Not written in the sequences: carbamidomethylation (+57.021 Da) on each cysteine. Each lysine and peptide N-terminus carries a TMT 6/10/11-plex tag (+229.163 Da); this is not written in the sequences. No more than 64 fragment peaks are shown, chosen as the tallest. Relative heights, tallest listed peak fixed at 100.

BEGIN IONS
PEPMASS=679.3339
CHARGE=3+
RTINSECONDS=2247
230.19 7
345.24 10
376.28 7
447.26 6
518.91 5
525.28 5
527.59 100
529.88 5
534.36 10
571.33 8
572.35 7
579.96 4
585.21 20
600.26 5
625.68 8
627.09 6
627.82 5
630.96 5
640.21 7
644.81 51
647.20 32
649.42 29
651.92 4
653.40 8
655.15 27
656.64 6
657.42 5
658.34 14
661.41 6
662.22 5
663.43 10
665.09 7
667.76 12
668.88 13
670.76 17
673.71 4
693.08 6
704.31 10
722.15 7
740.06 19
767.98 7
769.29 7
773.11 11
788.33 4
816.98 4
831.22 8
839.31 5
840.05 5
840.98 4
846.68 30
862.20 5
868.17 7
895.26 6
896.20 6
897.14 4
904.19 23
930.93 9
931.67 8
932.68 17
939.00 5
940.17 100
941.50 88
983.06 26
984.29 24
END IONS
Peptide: DFCSEDCCKK 99%
Modified residues: only the fixed ones
Elemental formula: C76[13C]12H141N18[15N]3O27S3
Calculated mass: 2034.9782 Da
Error: +0.8 ppm
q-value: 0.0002
Protein match: Zinc finger MYM-type protein 2 (ZMYM2, Q9UBW7)
Position in protein: 748-757
Protein's organism: Homo sapiens
Neutral mass: 2034.980 Da
Ions assigned: 527.59 -> y4^2; 846.68 -> y9^2; 649.42 -> y6^2; 585.21 -> y5^2; 773.11 -> y8^2; 345.24 -> b1; 376.28 -> y1; 693.08 -> y7^2

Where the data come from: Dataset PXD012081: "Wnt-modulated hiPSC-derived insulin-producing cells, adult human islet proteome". Species of origin: Homo sapiens. Sample details: run type: fraction series; material: hiPSC-derived pancreatic endocrine cells and adult pancreatic islets (mixed in TMT pool); extract: basic pH reversed-phase peptide fraction. Digested with trypsin. Run on Orbitrap Fusion, fragmented with CID. Expect fragment mass errors of up to 0.5 m/z.